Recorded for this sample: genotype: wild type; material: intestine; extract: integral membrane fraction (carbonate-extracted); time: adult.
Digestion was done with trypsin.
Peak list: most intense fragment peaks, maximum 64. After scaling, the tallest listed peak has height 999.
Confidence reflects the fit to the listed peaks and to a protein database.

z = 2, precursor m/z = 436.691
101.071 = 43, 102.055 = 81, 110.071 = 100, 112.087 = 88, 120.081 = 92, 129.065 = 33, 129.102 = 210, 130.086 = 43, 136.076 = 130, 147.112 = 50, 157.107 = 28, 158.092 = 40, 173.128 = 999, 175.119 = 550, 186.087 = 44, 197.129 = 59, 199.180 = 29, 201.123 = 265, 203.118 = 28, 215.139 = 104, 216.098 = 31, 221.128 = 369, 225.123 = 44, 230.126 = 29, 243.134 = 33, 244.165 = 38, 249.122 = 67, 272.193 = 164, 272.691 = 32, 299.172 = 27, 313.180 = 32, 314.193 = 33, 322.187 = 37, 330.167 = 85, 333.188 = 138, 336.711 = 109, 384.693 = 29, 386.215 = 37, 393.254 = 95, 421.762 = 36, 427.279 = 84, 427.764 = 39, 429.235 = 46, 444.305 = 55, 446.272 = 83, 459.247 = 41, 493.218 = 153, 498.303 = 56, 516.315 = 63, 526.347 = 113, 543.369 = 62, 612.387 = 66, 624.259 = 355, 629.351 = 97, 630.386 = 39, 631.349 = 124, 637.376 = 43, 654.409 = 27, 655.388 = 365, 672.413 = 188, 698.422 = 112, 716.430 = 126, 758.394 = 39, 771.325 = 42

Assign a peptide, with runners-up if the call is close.
TFMC[+57.0215]TGR
Conf.: high, 98%

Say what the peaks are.
175.12 y1, 221.13 a2, 624.26 y5, 493.22 y4, 333.19 y3, 120.08 Imm-F, 112.09 Imm-R-NH3, 249.12 b2, 771.33 y6, 158.09 y1-NH3, 157.11 y1-H2O

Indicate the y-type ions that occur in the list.
y1, y3, y4, y5 and y6.